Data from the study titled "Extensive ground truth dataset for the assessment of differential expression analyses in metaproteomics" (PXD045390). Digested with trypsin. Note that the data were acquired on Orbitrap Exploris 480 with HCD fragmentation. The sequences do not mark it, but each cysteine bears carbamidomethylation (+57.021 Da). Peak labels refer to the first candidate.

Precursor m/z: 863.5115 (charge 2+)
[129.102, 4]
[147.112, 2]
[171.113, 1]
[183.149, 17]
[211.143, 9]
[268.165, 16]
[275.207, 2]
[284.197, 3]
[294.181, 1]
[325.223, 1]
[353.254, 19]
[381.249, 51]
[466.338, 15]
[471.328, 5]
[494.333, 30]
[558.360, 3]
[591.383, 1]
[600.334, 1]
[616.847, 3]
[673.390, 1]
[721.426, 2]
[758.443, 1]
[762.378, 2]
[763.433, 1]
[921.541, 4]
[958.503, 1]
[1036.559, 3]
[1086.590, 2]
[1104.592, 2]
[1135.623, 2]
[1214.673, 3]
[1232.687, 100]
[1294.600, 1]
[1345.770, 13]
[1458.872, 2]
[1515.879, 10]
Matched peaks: 147.112 y1 +K, 275.207 y2 +K, 471.328 y4 +PV, 558.360 y5 +S, 721.426 y6 +Y, 921.541 y8 +SL, 1036.559 y9 +D, 1135.623 y10 +V, 1232.687 y11 +P, 616.847 y11++, 1345.770 y12 +I, 673.390 y12++, 1515.879 y14 +GL, 758.443 y14++, 211.143 b2 +PI, 268.165 b3 +G, 381.249 b4 +L, 494.333 b5 +I, 591.383 b6 +P, 129.102 y1-H2O, 1214.673 y11-H2O, 183.149 a2, 353.254 a4, 466.338 a5, 171.113 int IG, 284.197 int IGL, 325.223 int PVK
Top candidate: PIGLIPVDSLYSPVKK
ID confidence: 99%
Formula: C82H136N18O22 | Monoisotopic mass: 1725.0077 Da | Error: +0.5 ppm | Explained intensity: 96% | Cleavages seen: 12 of 15 | Measured neutral mass: 1725.008 Da | Cleavage: one end was not made by the enzyme